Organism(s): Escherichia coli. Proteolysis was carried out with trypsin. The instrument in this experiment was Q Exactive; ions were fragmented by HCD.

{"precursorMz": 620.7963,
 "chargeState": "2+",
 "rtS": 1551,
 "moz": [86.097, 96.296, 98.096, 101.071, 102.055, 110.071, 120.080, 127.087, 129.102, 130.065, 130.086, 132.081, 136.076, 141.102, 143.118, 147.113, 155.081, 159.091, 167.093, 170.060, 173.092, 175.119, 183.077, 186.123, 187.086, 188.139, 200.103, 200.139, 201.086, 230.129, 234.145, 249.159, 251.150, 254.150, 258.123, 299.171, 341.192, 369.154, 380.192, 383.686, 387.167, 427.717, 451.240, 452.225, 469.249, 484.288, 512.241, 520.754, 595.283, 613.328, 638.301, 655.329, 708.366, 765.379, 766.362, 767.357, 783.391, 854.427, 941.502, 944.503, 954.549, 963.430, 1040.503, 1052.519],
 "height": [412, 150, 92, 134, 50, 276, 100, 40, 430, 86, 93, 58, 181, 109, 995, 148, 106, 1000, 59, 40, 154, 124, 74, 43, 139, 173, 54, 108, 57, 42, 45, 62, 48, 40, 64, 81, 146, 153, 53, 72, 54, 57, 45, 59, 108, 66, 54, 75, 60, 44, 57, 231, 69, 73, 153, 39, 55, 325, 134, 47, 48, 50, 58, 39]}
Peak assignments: 147.113 [y1+]; 341.192 [y2+]; 469.249 [y3+]; 655.329 [y4+]; 783.391 [y5+]; 854.427 [y6+]; 427.717 [y6++]; 1040.503 [y7+]; 520.754 [y7++]; 201.086 [b2+]; 387.167 [b3+]; 129.102 [y1-H2O+]; 130.086 [y1-NH3+]; 451.240 [y3-H2O+]; 452.225 [y3-NH3+]; 638.301 [y4-NH3+]; 766.362 [y5-NH3+]; 383.686 [y5-NH3++]; 512.241 [y7-NH3++]; 183.077 [b2-H2O+]; 369.154 [b3-H2O+]; 102.055 [a1+]; 173.092 [a2+]; 200.103 [internal AQ]; 230.129 [internal AW-CO]; 258.123 [internal AW]; 101.071 [imm Q]; 110.071 [imm H]; 159.091 [imm W]
Sequence: EAWAQWQH[+57.0215]K - 90%
Modified residues: carbamidomethylation on H8 | Monoisotopic mass: 1239.5785 Da | Explained intensity: 52% | Bonds covered: 7 of 8 | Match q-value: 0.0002 | Protein's organism: Escherichia coli